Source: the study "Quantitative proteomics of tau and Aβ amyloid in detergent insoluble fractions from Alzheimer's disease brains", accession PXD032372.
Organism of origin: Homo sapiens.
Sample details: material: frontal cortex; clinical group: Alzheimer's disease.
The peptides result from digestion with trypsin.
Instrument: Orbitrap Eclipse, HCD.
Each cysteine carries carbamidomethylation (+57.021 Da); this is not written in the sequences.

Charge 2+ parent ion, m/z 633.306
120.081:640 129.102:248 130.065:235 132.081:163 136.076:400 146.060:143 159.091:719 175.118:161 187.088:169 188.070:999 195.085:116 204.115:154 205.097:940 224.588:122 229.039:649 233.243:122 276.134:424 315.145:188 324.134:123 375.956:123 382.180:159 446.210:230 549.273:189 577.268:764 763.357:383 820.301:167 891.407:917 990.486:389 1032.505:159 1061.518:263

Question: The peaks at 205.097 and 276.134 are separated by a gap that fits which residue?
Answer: The peaks are 71.037 apart, matching alanine (A) with residue mass 71.037.

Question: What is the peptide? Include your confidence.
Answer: GHEGPVWQVAW
P(correct): 99%
Other candidates: n/a

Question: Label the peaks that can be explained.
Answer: imm. W at 159.09, y1-H2O+ at 187.09, b2+ at 195.09, y1+ at 205.10, y2+ at 276.13, internal-WQ at 315.15, b3+ at 324.13, b7++ at 382.18, b8++ at 446.21, b6+ at 577.27, b7+ at 763.36, b8+ at 891.41, b9+ at 990.49, b10+ at 1061.52

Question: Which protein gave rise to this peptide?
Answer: Protein SEC13 homolog (SEC13, P55735), residues 55 to 65.

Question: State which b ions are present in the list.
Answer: b2, b3, b6, b7, b8, b9 and b10.